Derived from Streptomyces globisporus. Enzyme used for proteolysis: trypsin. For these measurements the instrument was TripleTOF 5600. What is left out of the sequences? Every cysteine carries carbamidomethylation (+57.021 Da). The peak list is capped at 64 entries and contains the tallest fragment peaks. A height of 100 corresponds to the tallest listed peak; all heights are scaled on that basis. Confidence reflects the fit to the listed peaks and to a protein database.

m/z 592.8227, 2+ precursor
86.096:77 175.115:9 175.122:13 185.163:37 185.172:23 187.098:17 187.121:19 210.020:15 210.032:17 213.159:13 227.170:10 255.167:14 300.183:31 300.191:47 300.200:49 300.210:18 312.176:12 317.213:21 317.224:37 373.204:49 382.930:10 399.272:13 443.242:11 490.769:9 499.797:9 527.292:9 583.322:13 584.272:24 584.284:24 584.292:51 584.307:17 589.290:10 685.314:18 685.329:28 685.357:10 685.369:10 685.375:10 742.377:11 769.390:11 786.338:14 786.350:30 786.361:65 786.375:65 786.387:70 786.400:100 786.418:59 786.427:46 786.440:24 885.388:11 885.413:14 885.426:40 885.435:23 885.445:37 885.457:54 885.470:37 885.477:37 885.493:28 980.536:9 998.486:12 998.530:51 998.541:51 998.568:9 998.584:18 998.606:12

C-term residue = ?
Arginine, written R.

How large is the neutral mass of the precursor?
Applying (m/z − 1.00728) × 2 yields 1183.631 Da.

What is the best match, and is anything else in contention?
SVIVTTGSQHR - 99%

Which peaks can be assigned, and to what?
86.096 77 imm(L/I)
175.115 9 ?
175.122 13 y1
185.163 37 ?
185.172 23 ?
187.098 17 ?
187.121 19 ?
210.020 15 ?
210.032 17 ?
213.159 13 ?
227.170 10 ?
255.167 14 ?
300.183 31 ?
300.191 47 b3
300.200 49 ?
300.210 18 ?
312.176 12 y2
317.213 21 ?
317.224 37 ?
373.204 49 ?
382.930 10 ?
399.272 13 ?
443.242 11 ?
490.769 9 y9-H2O(2+)
499.797 9 ?
527.292 9 ?
583.322 13 ?
584.272 24 ?
584.284 24 ?
584.292 51 y5
584.307 17 precursor-NH3(2+)
589.290 10 ?
685.314 18 ?
685.329 28 y6
685.357 10 ?
685.369 10 ?
685.375 10 ?
742.377 11 ?
769.390 11 ?
786.338 14 ?
786.350 30 ?
786.361 65 ?
786.375 65 ?
786.387 70 y7
786.400 100 ?
786.418 59 ?
786.427 46 ?
786.440 24 ?
885.388 11 ?
885.413 14 ?
885.426 40 ?
885.435 23 ?
885.445 37 ?
885.457 54 y8
885.470 37 ?
885.477 37 ?
885.493 28 ?
980.536 9 y9-H2O
998.486 12 ?
998.530 51 ?
998.541 51 y9
998.568 9 ?
998.584 18 ?
998.606 12 ?